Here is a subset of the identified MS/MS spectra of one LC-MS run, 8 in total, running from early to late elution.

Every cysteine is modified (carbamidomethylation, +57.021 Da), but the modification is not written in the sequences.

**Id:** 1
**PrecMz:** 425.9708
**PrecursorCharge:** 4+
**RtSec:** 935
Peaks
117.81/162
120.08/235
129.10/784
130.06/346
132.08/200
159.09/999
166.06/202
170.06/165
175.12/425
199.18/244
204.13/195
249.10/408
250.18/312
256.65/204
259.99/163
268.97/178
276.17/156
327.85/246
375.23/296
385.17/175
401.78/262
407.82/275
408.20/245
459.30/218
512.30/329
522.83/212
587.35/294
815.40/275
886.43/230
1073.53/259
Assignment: ILHQHWATSDHVTR, 90%
Calculated monoisotopic mass: 1699.8543 Da; Precursor error: -0.1 ppm; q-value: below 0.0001; Taxon: Phaeodactylum tricornutum
Fragment ions:
* 159.09 = immonium W
* 175.12 = y1
* 512.30 = y4
* 375.23 = y3
* 815.40 = y7
* 408.20 = y7++
* 199.18 = a2
* 886.43 = y8
* 256.65 = y4++
* 276.17 = y2

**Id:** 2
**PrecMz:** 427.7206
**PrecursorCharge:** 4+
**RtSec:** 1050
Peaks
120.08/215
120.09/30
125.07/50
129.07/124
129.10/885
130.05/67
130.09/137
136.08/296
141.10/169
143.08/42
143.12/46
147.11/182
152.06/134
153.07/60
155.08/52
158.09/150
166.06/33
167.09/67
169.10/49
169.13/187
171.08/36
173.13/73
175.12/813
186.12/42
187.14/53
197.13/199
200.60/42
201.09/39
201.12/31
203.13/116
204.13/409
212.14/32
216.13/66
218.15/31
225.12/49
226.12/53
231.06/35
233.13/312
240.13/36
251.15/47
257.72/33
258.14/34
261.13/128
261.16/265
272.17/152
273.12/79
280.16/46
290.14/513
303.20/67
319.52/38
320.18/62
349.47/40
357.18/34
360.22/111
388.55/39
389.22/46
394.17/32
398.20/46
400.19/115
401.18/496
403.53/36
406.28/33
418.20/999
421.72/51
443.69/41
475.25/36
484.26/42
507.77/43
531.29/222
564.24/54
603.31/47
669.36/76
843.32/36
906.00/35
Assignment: M(ox)IKVDKESTELQDR, 99%
Calculated monoisotopic mass: 1706.8509 Da; Precursor error: +1.4 ppm; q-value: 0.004; Taxon: Phaeodactylum tricornutum
Fragment ions:
* 418.20 = y3
* 175.12 = y1
* 290.14 = y2
* 401.18 = y3-NH3
* 233.13 = a2
* 531.29 = y4
* 197.13 = b2-CH4SO
* 158.09 = y1-NH3
* 261.13 = b2
* 400.19 = y3-H2O
* 273.12 = y2-NH3
* 421.72 = b7-H2O++
* 603.31 = b5
* 389.22 = b3
* 200.60 = y3-H2O++
* 201.09 = y3-NH3++
* 240.13 = internal KE-H2O
* 357.18 = internal LQD
* 258.14 = internal KE

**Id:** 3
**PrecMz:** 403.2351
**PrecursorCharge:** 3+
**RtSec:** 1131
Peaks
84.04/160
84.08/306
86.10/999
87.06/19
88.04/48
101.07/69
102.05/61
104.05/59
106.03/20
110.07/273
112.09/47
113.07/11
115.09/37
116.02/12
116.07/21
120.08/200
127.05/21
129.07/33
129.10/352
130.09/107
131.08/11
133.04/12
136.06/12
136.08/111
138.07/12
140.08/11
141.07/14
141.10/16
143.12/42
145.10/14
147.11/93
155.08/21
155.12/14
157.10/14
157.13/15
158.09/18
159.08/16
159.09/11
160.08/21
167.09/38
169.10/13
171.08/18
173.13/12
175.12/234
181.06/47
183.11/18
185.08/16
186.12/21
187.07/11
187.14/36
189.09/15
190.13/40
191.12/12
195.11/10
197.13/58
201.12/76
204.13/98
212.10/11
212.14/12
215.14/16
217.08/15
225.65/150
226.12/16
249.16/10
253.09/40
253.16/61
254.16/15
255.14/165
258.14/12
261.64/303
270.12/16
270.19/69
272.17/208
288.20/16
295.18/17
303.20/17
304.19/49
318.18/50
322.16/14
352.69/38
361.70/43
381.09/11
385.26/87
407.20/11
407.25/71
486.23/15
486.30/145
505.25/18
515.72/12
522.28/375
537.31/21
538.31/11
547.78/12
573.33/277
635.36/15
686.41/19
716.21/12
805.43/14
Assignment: LRHDLSTLPR, 99%
Calculated monoisotopic mass: 1206.6833 Da; Precursor error: +0.1 ppm; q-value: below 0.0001; Taxon: Phaeodactylum tricornutum
Fragment ions:
* 86.10 = immonium L/I
* 522.28 = b4
* 261.64 = b4++
* 573.33 = y5
* 110.07 = immonium H
* 175.12 = y1
* 272.17 = y2
* 255.14 = y2-NH3
* 486.30 = y4
* 385.26 = y3
* 201.12 = internal LS
* 407.25 = b3
* 270.19 = b2
* 253.16 = b2-NH3
* 197.13 = internal TL-H2O
* 318.18 = b5++
* 88.04 = immonium D
* 112.09 = immonium R-NH3
* 361.70 = b6++
* 253.09 = internal HD
* 352.69 = b6-H2O++
* 187.14 = internal TL-CO
* 686.41 = y6
* 158.09 = y1-NH3
* 505.25 = b4-NH3
* 183.11 = internal LS-H2O
* 171.08 = internal ST-H2O
* 215.14 = internal TL
* 189.09 = internal ST
* 254.16 = y2-H2O
* 635.36 = b5
* 805.43 = b7-H2O
* 173.13 = internal LS-CO

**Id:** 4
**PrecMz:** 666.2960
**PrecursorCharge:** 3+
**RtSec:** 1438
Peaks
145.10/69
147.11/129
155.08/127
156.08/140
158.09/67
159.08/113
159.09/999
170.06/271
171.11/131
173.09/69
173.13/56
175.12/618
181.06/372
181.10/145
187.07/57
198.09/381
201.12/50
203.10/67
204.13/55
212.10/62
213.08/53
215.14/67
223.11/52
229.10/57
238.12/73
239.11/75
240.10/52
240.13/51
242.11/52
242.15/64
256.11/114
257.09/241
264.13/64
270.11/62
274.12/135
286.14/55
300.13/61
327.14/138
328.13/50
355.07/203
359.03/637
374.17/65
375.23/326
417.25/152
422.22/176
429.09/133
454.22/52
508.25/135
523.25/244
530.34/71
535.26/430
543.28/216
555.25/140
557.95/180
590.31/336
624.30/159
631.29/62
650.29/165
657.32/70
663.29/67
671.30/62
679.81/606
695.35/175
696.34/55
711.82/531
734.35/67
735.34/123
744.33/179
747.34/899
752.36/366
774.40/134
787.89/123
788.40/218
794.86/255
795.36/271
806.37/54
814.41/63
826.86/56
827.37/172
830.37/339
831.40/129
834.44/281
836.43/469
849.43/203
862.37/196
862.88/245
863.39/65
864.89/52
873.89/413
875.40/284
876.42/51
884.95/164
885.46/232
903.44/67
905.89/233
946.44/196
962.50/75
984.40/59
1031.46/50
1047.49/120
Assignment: WSATEPTDSDRNM(ox)DVTR, 99%
Calculated monoisotopic mass: 1995.8592 Da; Precursor error: +3.5 ppm; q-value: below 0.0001; Taxon: Phaeodactylum tricornutum
Fragment ions:
* 159.09 = immonium W
* 175.12 = y1
* 679.81 = y12-CH4SO++
* 711.82 = y12++
* 873.89 = y16-CH4SO++
* 830.37 = y15-CH4SO++
* 375.23 = y3
* 795.36 = y14-CH4SO++ isotope
* 794.86 = y14-CH4SO++
* 862.88 = y15++ isotope
* 523.25 = y9-CH4SO++
* 905.89 = y16++
* 862.37 = y15++
* 422.22 = y7-CH4SO++
* 555.25 = y9++
* 327.14 = b3-H2O
* 274.12 = b2
* 256.11 = b2-H2O
* 158.09 = y1-NH3
* 663.29 = y11++
* 631.29 = y11-CH4SO++
* 826.86 = y14++
* 454.22 = y7++

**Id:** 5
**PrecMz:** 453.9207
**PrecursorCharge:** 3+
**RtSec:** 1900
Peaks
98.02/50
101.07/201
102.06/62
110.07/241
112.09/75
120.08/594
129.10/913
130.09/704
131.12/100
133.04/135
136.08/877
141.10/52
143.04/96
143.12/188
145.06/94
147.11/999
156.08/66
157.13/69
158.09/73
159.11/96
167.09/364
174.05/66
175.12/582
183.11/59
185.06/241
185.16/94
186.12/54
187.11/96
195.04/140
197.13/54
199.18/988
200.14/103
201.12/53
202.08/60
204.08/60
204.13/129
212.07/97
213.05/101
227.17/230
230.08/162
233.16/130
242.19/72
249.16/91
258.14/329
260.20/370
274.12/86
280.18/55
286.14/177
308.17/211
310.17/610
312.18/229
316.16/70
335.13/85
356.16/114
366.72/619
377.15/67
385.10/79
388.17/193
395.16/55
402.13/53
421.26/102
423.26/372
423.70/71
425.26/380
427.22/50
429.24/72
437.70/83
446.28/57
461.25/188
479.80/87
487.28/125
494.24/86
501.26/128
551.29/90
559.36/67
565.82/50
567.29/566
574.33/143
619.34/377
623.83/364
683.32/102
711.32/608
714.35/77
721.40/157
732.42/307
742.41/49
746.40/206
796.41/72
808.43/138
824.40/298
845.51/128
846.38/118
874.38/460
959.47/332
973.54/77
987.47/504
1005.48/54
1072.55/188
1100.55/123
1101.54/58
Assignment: ILCARPPEYLK, 99%
Calculated monoisotopic mass: 1358.7380 Da; Precursor error: +1.6 ppm; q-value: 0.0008; Taxon: Phaeodactylum tricornutum
Fragment ions:
* 147.11 = y1
* 199.18 = a2
* 129.10 = y1-H2O
* 136.08 = immonium Y
* 130.09 = y1-NH3
* 567.29 = y9++
* 423.26 = y3
* 260.20 = y2
* 623.83 = y10++
* 227.17 = b2
* 746.40 = y6
* 388.17 = internal CAR
* 1072.55 = a9
* 133.04 = immonium C(cam)
* 501.26 = internal LCAR
* 487.28 = y8++
* 1100.55 = b9
* 973.54 = y8
* 112.09 = immonium R-NH3
* 242.19 = y2-H2O
* 102.06 = immonium E

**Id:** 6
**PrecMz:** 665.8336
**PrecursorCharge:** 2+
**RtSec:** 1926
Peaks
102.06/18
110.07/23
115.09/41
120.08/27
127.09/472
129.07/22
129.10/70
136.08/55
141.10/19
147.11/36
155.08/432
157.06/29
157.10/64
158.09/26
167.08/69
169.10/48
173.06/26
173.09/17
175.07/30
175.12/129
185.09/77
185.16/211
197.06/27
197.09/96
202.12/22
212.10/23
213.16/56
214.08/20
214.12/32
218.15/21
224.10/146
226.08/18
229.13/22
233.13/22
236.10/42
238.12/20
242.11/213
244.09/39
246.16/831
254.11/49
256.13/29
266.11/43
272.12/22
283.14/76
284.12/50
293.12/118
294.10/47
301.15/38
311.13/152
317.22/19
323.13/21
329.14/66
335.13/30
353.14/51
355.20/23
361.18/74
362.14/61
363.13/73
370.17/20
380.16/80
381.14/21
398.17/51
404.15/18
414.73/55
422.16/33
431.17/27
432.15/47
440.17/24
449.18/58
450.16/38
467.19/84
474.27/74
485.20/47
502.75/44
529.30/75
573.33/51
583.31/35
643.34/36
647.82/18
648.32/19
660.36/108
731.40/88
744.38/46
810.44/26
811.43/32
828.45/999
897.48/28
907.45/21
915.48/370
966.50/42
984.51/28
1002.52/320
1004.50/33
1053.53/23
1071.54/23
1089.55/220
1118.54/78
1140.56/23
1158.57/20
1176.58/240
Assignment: GPSSSSPASVLDAR, 99%
Calculated monoisotopic mass: 1329.6525 Da; Precursor error: +0.1 ppm; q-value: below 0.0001; Taxon: Phaeodactylum tricornutum
Fragment ions:
* 828.45 = y8
* 246.16 = y2
* 127.09 = a2
* 155.08 = b2
* 915.48 = y9
* 1002.52 = y10
* 1176.58 = y12
* 1089.55 = y11
* 242.11 = b3
* 311.13 = b4-H2O
* 224.10 = b3-H2O
* 175.12 = y1
* 660.36 = y6
* 731.40 = y7
* 185.09 = internal PS
* 361.18 = y3
* 474.27 = y4
* 167.08 = internal PS-H2O
* 329.14 = b4
* 157.10 = internal PS-CO
* 414.73 = y8++
* 398.17 = b5-H2O
* 573.33 = y5
* 254.11 = internal PSS-H2O
* 169.10 = internal PA
* 485.20 = b6-H2O
* 301.15 = a4
* 643.34 = y6-NH3
* 583.31 = internal PASVLD
* 214.12 = a3
* 811.43 = y8-NH3
* 175.07 = internal SS
* 157.06 = internal SS-H2O
* 256.13 = internal SPA
* 984.51 = y10-H2O
* 897.48 = y9-H2O
* 158.09 = y1-NH3
* 810.44 = y8-H2O
* 355.20 = internal PASV
* 1071.54 = y11-H2O
* 229.13 = y2-NH3
* 272.12 = internal PSS
* 1158.57 = y12-H2O
* 238.12 = internal SPA-H2O
* 141.10 = internal PA-CO
Further peaks fit a co-eluting peptide: LVGGPYTNPDVAK [z=2] - y1 147.11, b2 213.16, y2 218.15, y3 317.22, y5 529.30, y7 744.38, y8 907.45, y9 1004.50, y11 1118.54

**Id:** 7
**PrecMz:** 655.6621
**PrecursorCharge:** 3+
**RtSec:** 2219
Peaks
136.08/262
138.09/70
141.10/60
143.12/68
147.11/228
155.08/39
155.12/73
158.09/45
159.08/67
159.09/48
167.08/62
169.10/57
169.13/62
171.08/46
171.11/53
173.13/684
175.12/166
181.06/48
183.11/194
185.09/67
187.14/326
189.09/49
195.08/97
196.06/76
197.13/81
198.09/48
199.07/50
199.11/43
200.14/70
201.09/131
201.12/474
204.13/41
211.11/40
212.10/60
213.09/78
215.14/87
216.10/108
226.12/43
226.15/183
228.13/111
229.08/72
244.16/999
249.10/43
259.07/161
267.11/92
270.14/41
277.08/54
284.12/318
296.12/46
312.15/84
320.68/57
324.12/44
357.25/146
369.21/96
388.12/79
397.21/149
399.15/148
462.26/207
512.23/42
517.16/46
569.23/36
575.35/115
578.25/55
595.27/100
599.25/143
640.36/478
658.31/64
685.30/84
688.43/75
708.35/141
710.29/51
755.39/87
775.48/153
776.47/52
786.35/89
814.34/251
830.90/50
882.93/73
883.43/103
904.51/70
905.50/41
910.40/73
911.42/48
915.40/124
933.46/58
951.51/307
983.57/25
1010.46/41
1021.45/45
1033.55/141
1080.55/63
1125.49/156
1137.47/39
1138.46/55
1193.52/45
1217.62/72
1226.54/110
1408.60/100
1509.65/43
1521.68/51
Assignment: VTSQGFQHEPVDPADIPK, 99%
Calculated monoisotopic mass: 1963.9640 Da; Precursor error: +0.3 ppm; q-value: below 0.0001; Taxon: Phaeodactylum tricornutum
Fragment ions:
* 244.16 = y2
* 173.13 = a2
* 640.36 = y6
* 201.12 = b2
* 284.12 = internal DPA
* 951.51 = y9
* 147.11 = y1
* 183.11 = b2-H2O
* 226.15 = y2-H2O
* 397.21 = internal PADI
* 399.15 = internal DPAD
* 357.25 = y3
* 883.43 = y16++ isotope
* 595.27 = internal PVDPAD
* 755.39 = y7
* 312.15 = internal PVD
* 882.93 = y16++
* 1217.62 = y11
* 1080.55 = y10
* 933.46 = y17++
* 320.68 = y6++
* 830.90 = y15-NH3++
* 270.14 = b3-H2O

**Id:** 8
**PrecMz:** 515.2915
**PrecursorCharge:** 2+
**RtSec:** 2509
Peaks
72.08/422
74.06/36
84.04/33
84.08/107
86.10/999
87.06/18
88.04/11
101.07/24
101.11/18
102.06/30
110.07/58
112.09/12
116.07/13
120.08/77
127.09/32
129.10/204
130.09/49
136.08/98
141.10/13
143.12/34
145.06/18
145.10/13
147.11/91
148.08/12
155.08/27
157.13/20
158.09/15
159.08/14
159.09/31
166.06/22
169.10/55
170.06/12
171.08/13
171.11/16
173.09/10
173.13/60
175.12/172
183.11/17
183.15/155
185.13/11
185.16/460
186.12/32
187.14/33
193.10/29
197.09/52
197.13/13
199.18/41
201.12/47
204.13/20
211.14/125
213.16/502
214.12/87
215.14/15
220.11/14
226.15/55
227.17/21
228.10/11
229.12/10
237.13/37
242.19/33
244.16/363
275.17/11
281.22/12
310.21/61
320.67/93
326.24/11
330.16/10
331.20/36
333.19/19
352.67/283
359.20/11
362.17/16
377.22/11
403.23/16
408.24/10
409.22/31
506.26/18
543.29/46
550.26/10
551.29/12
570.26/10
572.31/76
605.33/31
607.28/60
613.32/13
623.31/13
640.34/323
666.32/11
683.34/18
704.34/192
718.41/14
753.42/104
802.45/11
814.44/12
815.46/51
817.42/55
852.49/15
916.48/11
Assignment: IVLPGM(ox)LDR, 99%
Calculated monoisotopic mass: 1028.5689 Da; Precursor error: -0.4 ppm; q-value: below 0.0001; Taxon: Phaeodactylum tricornutum
Fragment ions:
* 86.10 = immonium L/I
* 213.16 = b2
* 185.16 = a2
* 72.08 = immonium V
* 640.34 = y6-CH4SO
* 352.67 = y6++
* 704.34 = y6
* 175.12 = y1
* 183.15 = internal LP-CO
* 211.14 = internal LP
* 753.42 = y7-CH4SO
* 320.67 = y6-CH4SO++
* 310.21 = internal VLP
* 607.28 = y5
* 817.42 = y7
* 201.12 = internal LD-CO
* 543.29 = y5-CH4SO
* 127.09 = internal PG-CO
* 409.22 = y7++
* 155.08 = internal PG
* 403.23 = y3
* 852.49 = y8-CH4SO
* 158.09 = y1-NH3
* 112.09 = immonium R-NH3
* 916.48 = y8
* 326.24 = b3
* 88.04 = immonium D
* 229.12 = internal LD
* 550.26 = y4

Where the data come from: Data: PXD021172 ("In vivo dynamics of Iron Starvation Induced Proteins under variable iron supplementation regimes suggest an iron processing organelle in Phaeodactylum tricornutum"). The sample originates from Phaeodactylum tricornutum. The sample: material: cells. The proteins were cleaved with trypsin. The instrument used was Q Exactive Plus.